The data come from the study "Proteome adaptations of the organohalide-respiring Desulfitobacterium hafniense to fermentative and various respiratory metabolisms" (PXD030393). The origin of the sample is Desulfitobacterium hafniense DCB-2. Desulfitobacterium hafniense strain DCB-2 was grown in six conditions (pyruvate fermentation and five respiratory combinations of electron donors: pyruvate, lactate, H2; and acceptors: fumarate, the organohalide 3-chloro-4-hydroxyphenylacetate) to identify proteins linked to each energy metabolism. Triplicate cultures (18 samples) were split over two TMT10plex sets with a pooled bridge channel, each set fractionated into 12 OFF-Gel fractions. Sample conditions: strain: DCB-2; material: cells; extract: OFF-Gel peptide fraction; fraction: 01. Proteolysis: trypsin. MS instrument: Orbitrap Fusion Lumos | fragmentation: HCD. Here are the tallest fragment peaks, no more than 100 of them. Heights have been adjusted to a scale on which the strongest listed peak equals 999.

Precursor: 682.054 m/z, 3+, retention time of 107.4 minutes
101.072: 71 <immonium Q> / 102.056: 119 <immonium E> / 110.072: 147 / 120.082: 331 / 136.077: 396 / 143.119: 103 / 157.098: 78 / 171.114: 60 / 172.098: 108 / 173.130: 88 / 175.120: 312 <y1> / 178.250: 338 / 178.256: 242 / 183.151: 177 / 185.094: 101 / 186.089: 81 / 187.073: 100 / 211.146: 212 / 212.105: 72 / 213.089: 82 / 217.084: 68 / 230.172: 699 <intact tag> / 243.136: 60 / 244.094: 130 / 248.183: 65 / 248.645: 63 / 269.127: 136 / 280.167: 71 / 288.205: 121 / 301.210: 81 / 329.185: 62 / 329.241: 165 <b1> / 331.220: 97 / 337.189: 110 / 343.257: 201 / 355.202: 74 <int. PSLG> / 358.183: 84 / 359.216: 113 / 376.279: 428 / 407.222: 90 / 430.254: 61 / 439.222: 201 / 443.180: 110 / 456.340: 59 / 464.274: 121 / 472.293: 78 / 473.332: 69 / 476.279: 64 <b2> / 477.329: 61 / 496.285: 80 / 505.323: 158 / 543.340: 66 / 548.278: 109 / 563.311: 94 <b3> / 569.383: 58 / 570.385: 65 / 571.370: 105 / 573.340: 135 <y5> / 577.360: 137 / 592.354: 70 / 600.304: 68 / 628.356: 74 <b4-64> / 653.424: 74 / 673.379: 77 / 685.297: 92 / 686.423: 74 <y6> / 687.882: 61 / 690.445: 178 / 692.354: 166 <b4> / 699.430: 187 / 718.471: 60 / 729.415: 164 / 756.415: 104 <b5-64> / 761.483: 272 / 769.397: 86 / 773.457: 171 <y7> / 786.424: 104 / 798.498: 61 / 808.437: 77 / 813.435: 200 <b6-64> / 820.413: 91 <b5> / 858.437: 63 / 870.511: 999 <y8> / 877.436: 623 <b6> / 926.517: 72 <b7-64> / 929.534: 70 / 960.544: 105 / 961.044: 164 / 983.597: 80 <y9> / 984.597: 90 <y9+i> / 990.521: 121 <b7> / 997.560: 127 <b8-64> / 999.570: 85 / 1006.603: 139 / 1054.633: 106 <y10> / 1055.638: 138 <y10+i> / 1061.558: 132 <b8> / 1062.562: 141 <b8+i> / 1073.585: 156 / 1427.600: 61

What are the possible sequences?
- [+229.1629]-VM[+15.9949]SEQGLALPSLGVLER | 99%

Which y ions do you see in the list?
y1, y5, y6, y7, y8, y9 and y10.